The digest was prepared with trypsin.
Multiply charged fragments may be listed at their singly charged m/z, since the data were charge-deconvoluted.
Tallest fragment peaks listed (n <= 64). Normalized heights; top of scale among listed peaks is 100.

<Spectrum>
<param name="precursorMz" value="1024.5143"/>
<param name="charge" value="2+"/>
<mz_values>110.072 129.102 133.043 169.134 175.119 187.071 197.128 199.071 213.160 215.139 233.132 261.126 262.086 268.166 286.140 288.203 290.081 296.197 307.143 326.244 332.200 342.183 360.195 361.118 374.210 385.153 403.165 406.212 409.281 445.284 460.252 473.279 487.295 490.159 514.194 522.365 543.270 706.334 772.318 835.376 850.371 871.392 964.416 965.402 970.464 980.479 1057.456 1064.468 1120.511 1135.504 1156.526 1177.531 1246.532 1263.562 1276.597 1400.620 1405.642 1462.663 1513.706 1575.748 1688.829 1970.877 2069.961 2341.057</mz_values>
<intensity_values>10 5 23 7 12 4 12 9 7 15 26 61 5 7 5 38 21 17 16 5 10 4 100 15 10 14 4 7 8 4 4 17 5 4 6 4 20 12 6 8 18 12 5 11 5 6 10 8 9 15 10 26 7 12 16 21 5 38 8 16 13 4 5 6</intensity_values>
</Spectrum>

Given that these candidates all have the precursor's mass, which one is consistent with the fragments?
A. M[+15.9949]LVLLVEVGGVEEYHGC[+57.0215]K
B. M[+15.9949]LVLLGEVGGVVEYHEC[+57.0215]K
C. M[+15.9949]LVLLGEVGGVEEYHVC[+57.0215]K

The answer is C.

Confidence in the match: 0.99
Peak identities: y2 307.14, y3 406.21, y4 543.27, y5 706.33, y6 835.38, y7 964.42, y9 1120.51, y10 1177.53, y11 1276.60, y12 1405.64, y13 1462.66, y14 1575.75, y15 1688.83, b2 261.13, b3 360.20, b4 473.28, y1-18 129.10, b2-64 197.13, b3-64 296.20, b3-18 342.18, b4-64 409.28, b5-64 522.37, a2 233.13, a3 332.20, a4 445.28, int GE 187.07, int LV 213.16, int GEV 286.14, int LVL 326.24, H immonium 110.07, C(cam) immonium 133.04